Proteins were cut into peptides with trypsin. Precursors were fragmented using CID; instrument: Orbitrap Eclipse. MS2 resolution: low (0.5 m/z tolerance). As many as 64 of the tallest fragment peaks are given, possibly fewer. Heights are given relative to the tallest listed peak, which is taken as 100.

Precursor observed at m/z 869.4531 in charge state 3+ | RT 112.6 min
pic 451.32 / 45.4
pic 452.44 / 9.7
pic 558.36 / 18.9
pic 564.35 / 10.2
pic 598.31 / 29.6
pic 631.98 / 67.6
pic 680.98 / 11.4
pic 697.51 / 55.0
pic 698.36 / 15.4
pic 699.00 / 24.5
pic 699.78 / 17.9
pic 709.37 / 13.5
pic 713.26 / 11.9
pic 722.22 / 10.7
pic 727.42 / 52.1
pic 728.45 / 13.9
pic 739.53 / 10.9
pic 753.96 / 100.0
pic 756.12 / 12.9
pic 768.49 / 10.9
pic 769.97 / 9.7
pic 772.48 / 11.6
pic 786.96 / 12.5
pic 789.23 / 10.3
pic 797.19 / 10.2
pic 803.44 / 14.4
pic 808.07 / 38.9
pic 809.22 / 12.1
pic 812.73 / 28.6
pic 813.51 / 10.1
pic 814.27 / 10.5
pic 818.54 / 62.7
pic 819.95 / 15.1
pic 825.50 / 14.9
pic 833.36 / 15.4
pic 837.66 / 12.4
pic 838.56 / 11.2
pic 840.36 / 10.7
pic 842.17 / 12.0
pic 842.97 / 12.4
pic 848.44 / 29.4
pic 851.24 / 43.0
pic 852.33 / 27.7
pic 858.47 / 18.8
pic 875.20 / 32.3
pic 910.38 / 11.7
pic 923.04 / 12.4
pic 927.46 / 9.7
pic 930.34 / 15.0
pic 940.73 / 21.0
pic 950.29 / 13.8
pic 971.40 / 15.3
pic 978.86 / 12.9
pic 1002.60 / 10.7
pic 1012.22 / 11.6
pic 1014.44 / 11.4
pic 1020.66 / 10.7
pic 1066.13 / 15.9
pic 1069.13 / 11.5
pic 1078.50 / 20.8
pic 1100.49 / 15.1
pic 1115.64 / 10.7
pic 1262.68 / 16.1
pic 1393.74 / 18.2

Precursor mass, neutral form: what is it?
Mass (neutral) 2605.337 Da, computed as (m/z − 1.00728) × 3.

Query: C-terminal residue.
The residue is lysine (K).

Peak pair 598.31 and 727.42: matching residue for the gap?
Observed 129.11, residue mass 129.04, matched to glutamate (E).

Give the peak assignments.
y1	451.32
y2	598.31
y3	727.42
y4	858.47
y5	971.40
y6	1100.49
b6	1002.60
b7	1115.64
b8	1262.68
b8++	631.98
b9	1393.74
b9++	697.51
b10++	753.96
b11++	818.54
b12++	875.20
b13++	940.73
y3-H2O	709.37
y1 M+1	452.44
y3 M+1	728.45

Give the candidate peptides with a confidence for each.
[+304.2071]-QDEPIDLFMIEIMEM[+15.9949]K[+304.2071]
Reliability: confident
Lower-ranked matches: nothing close